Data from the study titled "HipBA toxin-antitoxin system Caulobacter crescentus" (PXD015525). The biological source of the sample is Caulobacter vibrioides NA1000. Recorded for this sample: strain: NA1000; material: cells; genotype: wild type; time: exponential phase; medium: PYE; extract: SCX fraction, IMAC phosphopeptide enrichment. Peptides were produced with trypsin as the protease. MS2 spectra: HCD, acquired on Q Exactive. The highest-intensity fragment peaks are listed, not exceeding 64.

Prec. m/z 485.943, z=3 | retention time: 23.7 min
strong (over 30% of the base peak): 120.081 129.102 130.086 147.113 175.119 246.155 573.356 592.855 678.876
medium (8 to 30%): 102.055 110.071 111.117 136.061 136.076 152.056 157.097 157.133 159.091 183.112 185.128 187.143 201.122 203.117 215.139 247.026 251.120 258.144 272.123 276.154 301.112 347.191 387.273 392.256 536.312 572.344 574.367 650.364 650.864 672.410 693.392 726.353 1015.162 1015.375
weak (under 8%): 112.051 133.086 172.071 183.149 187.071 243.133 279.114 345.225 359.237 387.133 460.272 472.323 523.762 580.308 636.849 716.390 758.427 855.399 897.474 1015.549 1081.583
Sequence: VGDLGRLDAVIAEK
Probability correct: 0.99
Mods: none
Intensity explained: 41%
Cleavages seen: 9 of 13
Organism: Caulobacter vibrioides
Ions assigned:
678.876	y13++
129.102	a2
147.113	y1
592.855	y11++
130.086	y1-NH3
347.191	y3
157.097	b2
536.312	y10++
650.864	y12++ isotope
650.364	y12++
102.055	E immonium
258.144	y2-H2O
276.154	y2
272.123	b3
693.392	b7-H2O
897.474	b9
460.272	y4